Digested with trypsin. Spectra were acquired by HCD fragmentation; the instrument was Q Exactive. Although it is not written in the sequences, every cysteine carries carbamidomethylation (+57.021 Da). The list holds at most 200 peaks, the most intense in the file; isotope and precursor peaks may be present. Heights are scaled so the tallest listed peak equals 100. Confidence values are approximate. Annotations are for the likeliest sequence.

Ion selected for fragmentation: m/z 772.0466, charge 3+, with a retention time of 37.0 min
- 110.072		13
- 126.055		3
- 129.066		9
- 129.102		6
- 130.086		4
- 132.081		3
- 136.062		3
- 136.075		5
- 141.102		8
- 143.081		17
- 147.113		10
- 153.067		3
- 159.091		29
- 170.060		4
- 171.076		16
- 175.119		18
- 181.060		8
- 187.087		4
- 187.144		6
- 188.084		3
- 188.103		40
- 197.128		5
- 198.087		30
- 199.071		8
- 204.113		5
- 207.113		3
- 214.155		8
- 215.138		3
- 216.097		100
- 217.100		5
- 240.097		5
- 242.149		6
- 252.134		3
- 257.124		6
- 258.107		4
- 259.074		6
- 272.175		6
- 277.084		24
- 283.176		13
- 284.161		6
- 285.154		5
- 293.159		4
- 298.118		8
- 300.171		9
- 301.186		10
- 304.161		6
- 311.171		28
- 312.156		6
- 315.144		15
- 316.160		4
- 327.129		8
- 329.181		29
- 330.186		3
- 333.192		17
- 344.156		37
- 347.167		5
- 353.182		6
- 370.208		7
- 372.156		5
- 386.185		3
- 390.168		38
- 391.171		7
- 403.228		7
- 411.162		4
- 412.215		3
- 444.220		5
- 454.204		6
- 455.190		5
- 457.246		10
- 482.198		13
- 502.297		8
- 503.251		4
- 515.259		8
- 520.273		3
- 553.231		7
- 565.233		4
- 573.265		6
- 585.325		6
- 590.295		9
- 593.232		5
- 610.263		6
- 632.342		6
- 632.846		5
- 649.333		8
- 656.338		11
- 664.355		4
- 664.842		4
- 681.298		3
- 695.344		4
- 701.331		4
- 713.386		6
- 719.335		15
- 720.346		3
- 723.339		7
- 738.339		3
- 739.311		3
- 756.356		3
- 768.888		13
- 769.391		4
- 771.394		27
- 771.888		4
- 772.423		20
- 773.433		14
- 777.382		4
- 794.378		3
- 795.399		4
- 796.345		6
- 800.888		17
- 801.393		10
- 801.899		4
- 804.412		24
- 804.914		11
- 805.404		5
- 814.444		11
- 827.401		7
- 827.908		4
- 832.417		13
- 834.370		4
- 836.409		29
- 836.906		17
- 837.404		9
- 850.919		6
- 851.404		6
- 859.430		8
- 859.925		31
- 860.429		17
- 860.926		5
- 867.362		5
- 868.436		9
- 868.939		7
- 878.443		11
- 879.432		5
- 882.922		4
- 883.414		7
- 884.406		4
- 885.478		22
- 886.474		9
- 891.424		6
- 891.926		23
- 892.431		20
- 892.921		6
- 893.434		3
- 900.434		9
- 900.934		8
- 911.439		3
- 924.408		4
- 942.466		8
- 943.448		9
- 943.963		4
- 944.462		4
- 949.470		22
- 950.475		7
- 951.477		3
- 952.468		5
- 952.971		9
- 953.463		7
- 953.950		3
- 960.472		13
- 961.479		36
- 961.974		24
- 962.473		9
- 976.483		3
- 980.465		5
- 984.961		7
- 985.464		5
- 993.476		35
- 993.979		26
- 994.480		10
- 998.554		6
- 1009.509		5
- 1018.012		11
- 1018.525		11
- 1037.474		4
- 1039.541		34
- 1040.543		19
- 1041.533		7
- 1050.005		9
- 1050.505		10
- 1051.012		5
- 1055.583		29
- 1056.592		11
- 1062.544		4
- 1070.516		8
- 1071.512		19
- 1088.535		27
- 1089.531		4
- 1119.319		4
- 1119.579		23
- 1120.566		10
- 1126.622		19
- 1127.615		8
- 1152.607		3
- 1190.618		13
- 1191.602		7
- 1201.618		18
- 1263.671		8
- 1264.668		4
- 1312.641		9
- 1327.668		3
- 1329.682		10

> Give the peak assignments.
y1 175.119 | y2 304.161 | y3 403.228 | y4 502.297 | y5 649.333 | y6 777.382 | y7 878.443 | y8 949.470 | y10 1119.579 | y11 1190.618 | y12 1327.668 | y15^2 800.888 | y16^2 836.409 | y17^2 900.434 | y18^2 993.476 | y19^2 1050.005 | b2 216.097 | b3 329.181 | b4 515.259 | b20^2 1070.516 | y5-H2O^2 316.160 | y7-CH4SO 814.444 | y8-CH4SO 885.478 | y9-CH4SO 998.554 | y10-CH4SO 1055.583 | y11-CH4SO 1126.622 | y12-CH4SO 1263.671 | y15-CH4SO^2 768.888 | y16-CH4SO^2 804.412 | y16-H2O^2 827.401 | y17-CH4SO^2 868.436 | y17-H2O^2 891.424 | y17-NH3^2 891.926 | y18-CH4SO^2 961.479 | y18-NH3^2 984.961 | y19-CH4SO^2 1018.012 | b2-H2O 198.087 | b2-NH3 199.071 | b3-H2O 311.171 | b3-NH3 312.156 | a2 188.103 | a3 301.186 | int(AGI) 242.149 | int(QAG) 257.124 | int(GTDH) 411.162 | imm(H) 110.072 | imm(W) 159.091 | b2 iso1 217.100 | b3 iso1 330.186 | y15-CH4SO^2 iso1 769.391 | y15^2 iso1 801.393 | y15^2 iso2 801.899 | y16-CH4SO^2 iso1 804.914 | y16-H2O^2 iso1 827.908 | y16^2 iso1 836.906 | y16^2 iso2 837.404 | y17-CH4SO^2 iso1 868.939 | y8-CH4SO iso1 886.474 | y17-NH3^2 iso1 892.431 | y17^2 iso1 900.934 | y8 iso1 950.475 | y8 iso2 951.477 | y18-CH4SO^2 iso1 961.974 | y18-CH4SO^2 iso2 962.473 | y18-NH3^2 iso1 985.464 | y18^2 iso1 993.979 | y18^2 iso2 994.480 | y19^2 iso1 1050.505 | y19^2 iso2 1051.012 | y10-CH4SO iso1 1056.592 | y12-CH4SO iso1 1264.668

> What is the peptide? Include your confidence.
NTLWQAGTDHAGIATQM[Oxidation]VVER
Conf.: 0.99